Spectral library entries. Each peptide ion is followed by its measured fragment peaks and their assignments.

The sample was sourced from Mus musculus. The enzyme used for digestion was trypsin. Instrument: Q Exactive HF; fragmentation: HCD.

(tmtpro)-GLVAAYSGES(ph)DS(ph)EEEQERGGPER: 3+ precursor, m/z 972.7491
136.076 ... 38 "imm(Y)"; 157.109 ... 7 "y1-18"; 158.093 ... 13 "y1-17"; 175.119 ... 95 "y1"; 227.103 ... 10 "internal PE"; 230.170 ... 17; 233.181 ... 5; 240.098 ... 6; 241.082 ... 10; 269.124 ... 6;
305.215 ... 13 "whole tag"; 323.216 ... 6; 334.241 ... 5 "a1"; 336.183 ... 31 "y6^2"; 362.236 ... 53 "b1"; 384.188 ... 10 "y3-17"; 388.288 ... 5; 400.704 ... 6 "y7^2"; 401.215 ... 17 "y3"; 441.210 ... 5 "y4-17";
447.325 ... 34 "a2"; 451.320 ... 8; 455.728 ... 7 "y8-18^2"; 458.236 ... 30 "y4"; 464.734 ... 28 "y8^2"; 469.252 ... 6; 474.317 ... 4; 475.320 ... 92 "b2"; 494.152 ... 5; 497.247 ... 13 "y5-18";
498.231 ... 7 "y5-17"; 515.258 ... 86 "y5"; 520.250 ... 12 "y9-18^2"; 529.255 ... 25 "y9^2"; 546.394 ... 19 "a3"; 574.389 ... 100 "b3"; 584.771 ... 8 "y10-18^2"; 593.776 ... 26 "y10^2"; 611.327 ... 5; 626.290 ... 6;
645.426 ... 94 "b4"; 649.293 ... 7 "y11-18^2"; 654.332 ... 15 "y6-17"; 658.297 ... 16 "y11^2"; 671.359 ... 12 "y6"; 683.802 ... 6; 684.302 ... 7; 692.808 ... 64 "y12-98^2"; 701.814 ... 11; 716.463 ... 92 "b5";
740.370 ... 6; 741.811 ... 5; 742.311 ... 6; 750.322 ... 11 "y13-98^2"; 750.823 ... 12 "y13-98^2+i"; 772.359 ... 5; 783.374 ... 11 "y7-17"; 784.832 ... 15; 851.534 ... 7 "a6"; 868.427 ... 5;
877.865 ... 7; 879.527 ... 23 "b6"; 883.391 ... 6; 901.425 ... 4; 901.759 ... 10; 907.429 ... 26; 907.764 ... 60; 911.433 ... 12 "y8-17"; 913.432 ... 5; 913.768 ... 11;
921.381 ... 8; 928.461 ... 8 "y8"; 966.558 ... 8 "b7"; 997.470 ... 6; 1003.413 ... 6; 1023.579 ... 5 "b8"; 1038.430 ... 6; 1038.932 ... 11; 1040.479 ... 9 "y9-17"; 1073.949 ... 7;
1074.451 ... 15; 1123.484 ... 6; 1123.984 ... 10; 1126.513 ... 5; 1152.623 ... 5 "b9"; 1169.522 ... 8 "y10-17"; 1180.025 ... 5; 1210.494 ... 7; 1228.506 ... 7; 1246.562 ... 6;
1263.054 ... 4; 1271.562 ... 11; 1280.072 ... 9; 1280.573 ... 32; 1289.579 ... 5; 1324.574 ... 7; 1336.671 ... 5 "b11-98"; 1367.589 ... 7; 1384.609 ... 10 "y12-98"; 1508.625 ... 4
Conf.: 99%

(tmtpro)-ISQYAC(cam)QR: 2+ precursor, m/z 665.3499
120.081 ... 3; 136.062 ... 21; 136.076 ... 22 "imm(Y)"; 150.988 ... 4; 152.057 ... 20; 156.077 ... 3; 157.109 ... 6 "y1-18"; 158.093 ... 13 "y1-17"; 167.082 ... 3; 167.093 ... 3;
175.119 ... 45 "y1"; 178.065 ... 5; 181.061 ... 4; 195.088 ... 3; 198.087 ... 3; 207.113 ... 4; 209.103 ... 3; 210.026 ... 7; 212.649 ... 19; 212.654 ... 3;
216.098 ... 12; 230.170 ... 20; 232.177 ... 5; 233.180 ... 11; 248.194 ... 7; 252.098 ... 3; 268.141 ... 5; 269.125 ... 4; 272.135 ... 3; 272.172 ... 8;
286.151 ... 12 "y2-17"; 289.096 ... 12; 289.162 ... 5; 303.178 ... 13 "y2"; 304.230 ... 4; 305.214 ... 38 "whole tag"; 320.136 ... 3; 321.156 ... 3; 322.222 ... 3; 322.241 ... 4;
323.225 ... 18; 338.145 ... 3; 379.161 ... 11 "internal SQY"; 386.149 ... 3; 388.288 ... 7; 390.304 ... 25 "a1"; 392.246 ... 4; 395.139 ... 3 "internal YAC(cam)"; 418.299 ... 31 "b1"; 418.313 ... 3;
428.172 ... 3; 429.155 ... 8; 432.188 ... 4; 433.172 ... 3; 446.182 ... 15 "y3-17"; 446.236 ... 3; 450.198 ... 10 "internal SQYA"; 451.320 ... 19; 457.211 ... 3; 463.209 ... 5 "y3";
491.165 ... 3; 500.193 ... 3; 505.331 ... 7 "b2"; 517.219 ... 7 "y4-17"; 522.358 ... 6; 534.245 ... 9 "y4"; 548.373 ... 5; 567.623 ... 4; 576.839 ... 3; 605.394 ... 4 "a3";
615.379 ... 6 "b3-18"; 633.390 ... 27 "b3"; 645.426 ... 4; 656.842 ... 3 "p-17^2"; 678.358 ... 5; 680.283 ... 3 "y5-17"; 697.309 ... 11 "y5"; 768.458 ... 8 "a4"; 796.453 ... 17 "b4"; 808.341 ... 4 "y6-17";
825.367 ... 4 "y6"; 867.490 ... 12 "b5"; 895.374 ... 3 "y7-17"; 912.400 ... 25 "y7"; 1025.481 ... 5; 1077.545 ... 3; 1078.547 ... 6; 1083.563 ... 3; 1097.517 ... 5; 1100.528 ... 10;
1108.520 ... 3; 1151.530 ... 20; 1155.544 ... 7; 1157.549 ... 9; 1168.555 ... 63; 1169.555 ... 100; 1172.566 ... 43; 1173.568 ... 43; 1174.573 ... 50; 1197.552 ... 5
Conf.: 99%

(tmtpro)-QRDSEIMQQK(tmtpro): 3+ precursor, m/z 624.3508
120.081 ... 9; 136.062 ... 14; 136.076 ... 11; 137.027 ... 20; 143.118 ... 15; 157.109 ... 11; 158.093 ... 14; 166.966 ... 9; 175.119 ... 56; 178.054 ... 10;
221.085 ... 12; 221.104 ... 10; 222.911 ... 11; 225.043 ... 12; 226.082 ... 9; 227.103 ... 9; 230.170 ... 71; 232.177 ... 10; 233.181 ... 19; 240.098 ... 11;
249.099 ... 17; 258.145 ... 12; 266.125 ... 11; 286.140 ... 11; 288.203 ... 21; 304.212 ... 9; 305.215 ... 61 "whole tag"; 321.210 ... 12; 322.222 ... 9; 323.225 ... 89;
348.256 ... 11; 352.705 ... 12 "b3^2"; 374.251 ... 18; 388.288 ... 24; 404.283 ... 30; 420.242 ... 9; 425.239 ... 13; 433.274 ... 30 "b1"; 446.744 ... 23; 451.320 ... 100 "y1";
454.220 ... 15; 457.211 ... 13; 460.742 ... 53 "b5^2"; 487.335 ... 32; 488.319 ... 14; 503.788 ... 9; 519.310 ... 20; 542.222 ... 17; 544.251 ... 9; 548.373 ... 9;
560.229 ... 16; 562.353 ... 18 "y2-17"; 579.379 ... 25 "y2"; 582.804 ... 11 "b7^2"; 598.367 ... 13; 615.394 ... 58; 632.838 ... 14; 633.353 ... 20; 635.404 ... 11; 646.833 ... 17 "b8^2";
687.373 ... 9 "b3-17"; 690.411 ... 16 "y3-17"; 704.401 ... 12 "b3"; 707.437 ... 12 "y3"; 710.863 ... 11 "b9^2"; 721.936 ... 10; 746.364 ... 11; 748.380 ... 39; 752.453 ... 24; 838.477 ... 9 "y4";
850.447 ... 10; 855.949 ... 9; 856.452 ... 14; 857.957 ... 17; 858.962 ... 27; 877.423 ... 20; 881.494 ... 9; 892.481 ... 14 "a5"; 903.449 ... 30 "b5-17"; 920.478 ... 33 "b5";
995.540 ... 9; 1005.566 ... 13 "a6"; 1016.535 ... 9 "b6-17"; 1033.561 ... 14 "b6"; 1136.605 ... 22 "a7"; 1164.599 ... 13 "b7"; 1264.663 ... 15 "y8-18"; 1292.657 ... 15 "b8"; 1392.719 ... 11 "a9"; 1420.716 ... 9 "b9";
1533.739 ... 9; 1541.758 ... 9; 1543.766 ... 15; 1544.765 ... 19; 1548.756 ... 15; 1550.753 ... 15; 1556.782 ... 13; 1558.786 ... 19; 1560.802 ... 27; 1562.801 ... 31
Conf.: 99%